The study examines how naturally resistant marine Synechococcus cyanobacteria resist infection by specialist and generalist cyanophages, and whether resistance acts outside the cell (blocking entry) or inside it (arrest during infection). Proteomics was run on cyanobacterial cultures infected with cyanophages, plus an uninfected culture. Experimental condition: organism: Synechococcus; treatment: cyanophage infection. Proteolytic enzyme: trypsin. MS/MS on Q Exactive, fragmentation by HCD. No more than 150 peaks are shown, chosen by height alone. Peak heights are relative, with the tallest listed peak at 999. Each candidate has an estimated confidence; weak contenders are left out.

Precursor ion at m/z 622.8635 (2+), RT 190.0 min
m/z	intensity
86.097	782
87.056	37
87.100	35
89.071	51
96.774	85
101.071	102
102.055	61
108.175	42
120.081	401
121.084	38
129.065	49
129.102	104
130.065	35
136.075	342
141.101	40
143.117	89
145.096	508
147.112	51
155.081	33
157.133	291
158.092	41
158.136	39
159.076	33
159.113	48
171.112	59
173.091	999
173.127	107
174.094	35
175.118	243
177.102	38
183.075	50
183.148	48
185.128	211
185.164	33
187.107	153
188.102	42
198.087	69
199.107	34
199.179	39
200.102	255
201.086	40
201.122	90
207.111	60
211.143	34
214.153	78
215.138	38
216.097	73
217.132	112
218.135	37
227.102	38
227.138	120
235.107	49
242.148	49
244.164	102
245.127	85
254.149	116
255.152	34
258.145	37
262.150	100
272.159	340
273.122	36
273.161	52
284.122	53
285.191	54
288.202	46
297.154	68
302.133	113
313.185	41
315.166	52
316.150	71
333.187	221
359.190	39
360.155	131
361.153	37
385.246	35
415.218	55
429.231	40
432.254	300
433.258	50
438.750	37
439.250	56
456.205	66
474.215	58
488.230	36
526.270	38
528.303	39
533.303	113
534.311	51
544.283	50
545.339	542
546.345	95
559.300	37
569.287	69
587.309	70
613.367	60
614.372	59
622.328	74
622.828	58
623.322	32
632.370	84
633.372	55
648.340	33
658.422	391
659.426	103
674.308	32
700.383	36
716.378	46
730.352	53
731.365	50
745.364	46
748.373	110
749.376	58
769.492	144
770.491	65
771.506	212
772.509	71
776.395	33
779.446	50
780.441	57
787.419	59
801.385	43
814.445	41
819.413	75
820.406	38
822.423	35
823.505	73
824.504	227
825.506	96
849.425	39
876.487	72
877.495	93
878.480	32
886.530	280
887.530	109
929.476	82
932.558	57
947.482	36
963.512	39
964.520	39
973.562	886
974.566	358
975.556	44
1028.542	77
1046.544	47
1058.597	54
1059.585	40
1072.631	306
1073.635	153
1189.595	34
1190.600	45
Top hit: TAVSDLILVASR, 99%
Modified residues: none; Chemical formula: C54H97N15O18; Precursor mass error: -0.9 ppm; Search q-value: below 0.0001; Precursor neutral mass: 1243.712 Da
Peak annotations: 86.10: immonium L/I, 87.10: immonium L/I isotope, 143.12: int AV-CO, 145.10: a2+, 155.08: b2-H2O+, 158.09: y1-NH3+, 159.08: int AS, 159.11: int VS-CO, 171.11: int AV, 173.09: b2+, 174.09: b2+ isotope, 175.12: y1+, 187.11: int VS, 244.16: a3+, 245.13: y2-NH3+, 254.15: b3-H2O+, 255.15: b3-H2O+ isotope, 258.15: int AVS, 262.15: y2+, 272.16: b3+, 273.16: b3+ isotope, 284.12: int VSD-H2O, 302.13: int VSD, 316.15: int SDL, 333.19: y3+, 359.19: b4+, 415.22: int VSDL, 429.23: int SDLI, 432.25: y4+, 433.26: y4+ isotope, 456.21: b5-H2O+, 474.22: b5+, 528.30: y10-NH3++, 545.34: y5+, 546.35: y5+ isotope, 569.29: b6-H2O+, 658.42: y6+, 659.43: y6+ isotope, 700.38: b7+, 771.51: y7+, 772.51: y7+ isotope, 886.53: y8+, 887.53: y8+ isotope, 973.56: y9+, 974.57: y9+ isotope, 1072.63: y10+, 1073.64: y10+ isotope